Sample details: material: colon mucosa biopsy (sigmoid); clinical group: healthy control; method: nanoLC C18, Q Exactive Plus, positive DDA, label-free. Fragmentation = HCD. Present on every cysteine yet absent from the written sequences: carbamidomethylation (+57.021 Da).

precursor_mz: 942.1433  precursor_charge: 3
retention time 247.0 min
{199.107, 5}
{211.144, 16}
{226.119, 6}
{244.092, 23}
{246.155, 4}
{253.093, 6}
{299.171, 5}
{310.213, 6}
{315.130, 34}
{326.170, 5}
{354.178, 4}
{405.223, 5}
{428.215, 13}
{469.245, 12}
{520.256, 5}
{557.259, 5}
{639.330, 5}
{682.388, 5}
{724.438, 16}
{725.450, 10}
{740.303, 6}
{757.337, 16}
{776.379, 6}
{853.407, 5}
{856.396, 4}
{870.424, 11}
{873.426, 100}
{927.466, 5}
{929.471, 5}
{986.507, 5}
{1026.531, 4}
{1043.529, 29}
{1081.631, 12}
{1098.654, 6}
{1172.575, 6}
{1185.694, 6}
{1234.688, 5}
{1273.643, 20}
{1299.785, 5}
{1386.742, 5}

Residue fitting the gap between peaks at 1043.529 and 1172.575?
The spacing comes out at 129.046. That corresponds to glutamate (E), residue mass 129.043.

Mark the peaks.
* 405.22 = y_3
* 520.26 = y_4
* 776.38 = y_6
* 873.43 = y_7
* 986.51 = y_8
* 1043.53 = y_9
* 1172.58 = y_10
* 929.47 = y_16²⁺
* 244.09 = b_2
* 315.13 = b_3
* 428.22 = b_4
* 557.26 = b_5
* 757.34 = b_7
* 870.42 = b_8
* 856.40 = y_7-NH3
* 740.30 = b_7-NH3
* 853.41 = b_8-NH3
* 211.14 = internal IP
* 226.12 = internal PQ
* 310.21 = internal PLV
* 354.18 = internal PQQ

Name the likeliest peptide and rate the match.
NEAIEAEIPLVVCITEGIPQQDMVR, high, 99%

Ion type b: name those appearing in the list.
b2, b3, b4, b5, b7 and b8.

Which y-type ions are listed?
y3, y4, y6, y7, y8, y9, y10 and y16.

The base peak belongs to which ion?
That's y_7 at m/z 873.426, in other words the last 7 residues (PQQDMVR), charge 1+.